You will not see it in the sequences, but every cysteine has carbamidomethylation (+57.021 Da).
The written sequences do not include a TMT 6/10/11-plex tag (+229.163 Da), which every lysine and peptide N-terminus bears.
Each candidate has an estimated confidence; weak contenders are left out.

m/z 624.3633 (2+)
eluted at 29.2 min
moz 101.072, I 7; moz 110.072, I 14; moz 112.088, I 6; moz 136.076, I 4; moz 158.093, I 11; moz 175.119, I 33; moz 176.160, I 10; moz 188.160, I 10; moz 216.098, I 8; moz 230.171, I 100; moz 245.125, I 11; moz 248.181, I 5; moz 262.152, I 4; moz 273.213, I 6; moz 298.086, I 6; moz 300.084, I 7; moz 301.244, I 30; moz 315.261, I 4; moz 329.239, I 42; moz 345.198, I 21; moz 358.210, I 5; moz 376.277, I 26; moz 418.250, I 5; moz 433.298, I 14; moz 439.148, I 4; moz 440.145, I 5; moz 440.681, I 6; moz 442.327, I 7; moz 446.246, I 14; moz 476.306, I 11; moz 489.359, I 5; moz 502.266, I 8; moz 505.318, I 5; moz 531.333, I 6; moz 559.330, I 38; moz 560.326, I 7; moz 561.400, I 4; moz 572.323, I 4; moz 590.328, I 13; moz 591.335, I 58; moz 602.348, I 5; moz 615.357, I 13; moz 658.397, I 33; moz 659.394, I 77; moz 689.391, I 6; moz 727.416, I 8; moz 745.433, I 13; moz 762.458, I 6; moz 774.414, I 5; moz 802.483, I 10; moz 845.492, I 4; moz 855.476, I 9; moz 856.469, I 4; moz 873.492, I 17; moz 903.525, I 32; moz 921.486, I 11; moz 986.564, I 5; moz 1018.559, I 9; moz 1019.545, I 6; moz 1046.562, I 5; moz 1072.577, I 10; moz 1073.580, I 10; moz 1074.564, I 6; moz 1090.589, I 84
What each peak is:
ion	m/z
immonium Q	101.07
immonium R-NH3	112.09
y1-NH3	158.09
y1	175.12
whole tag	230.17
y2-NH3	245.13
y2	262.15
b1	345.20
y3-NH3	358.21
a2	418.25
b2	446.25
a3	531.33
b3	559.33
y5-H2O	572.32
y5	590.33
parent-H2O²⁺	615.36
b4	658.40
y6	689.39
b5-H2O	727.42
b5	745.43
y7	802.48
a6	845.49
b6-H2O	855.48
b6-NH3	856.47
b6	873.49
y8	903.53
b7	986.56
Candidate peptides: {"DTLVSQLSR": "99%"}
PTMs: only the fixed ones
Formula: C50[13C]4H95N14[15N]O18
Calculated monoisotopic mass: 1246.7084 Da
Error: +2.9 ppm
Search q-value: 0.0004
Protein's organism: Homo sapiens
Stretches of unproven order: none

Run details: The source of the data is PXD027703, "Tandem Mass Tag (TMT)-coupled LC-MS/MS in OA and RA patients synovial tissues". The sample derives from Homo sapiens. Recorded for this sample: run type: fraction series; material: synovial tissue; mixed groups: rheumatoid arthritis pools and osteoarthritis pools; extract: high pH reversed-phase peptide fraction. The protein sample was treated with trypsin for digestion. Instrument used: Q Exactive. Fragmentation used: HCD.